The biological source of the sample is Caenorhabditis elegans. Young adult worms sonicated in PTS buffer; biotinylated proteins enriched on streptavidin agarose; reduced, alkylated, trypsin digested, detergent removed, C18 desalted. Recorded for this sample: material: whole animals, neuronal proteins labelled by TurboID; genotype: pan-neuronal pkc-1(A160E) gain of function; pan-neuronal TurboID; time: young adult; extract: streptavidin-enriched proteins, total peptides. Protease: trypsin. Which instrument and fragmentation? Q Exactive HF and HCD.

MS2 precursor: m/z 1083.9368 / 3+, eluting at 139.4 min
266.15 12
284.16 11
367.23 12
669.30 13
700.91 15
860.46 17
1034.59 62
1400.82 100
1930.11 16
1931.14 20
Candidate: NTPC(cam)PVSQPILIPSVFVPVAVPEPIPEKPK [uncertain]
Observed mass: 3248.789 Da
Fragment ions:
266.15 12 internal PVS-H2O
284.16 11 internal PVS
367.23 12 internal VPVA
669.30 13 b6+
700.91 15 y13++
860.46 17 none
1034.59 62 y9+
1400.82 100 y13+
1930.11 16 y18+
1931.14 20 none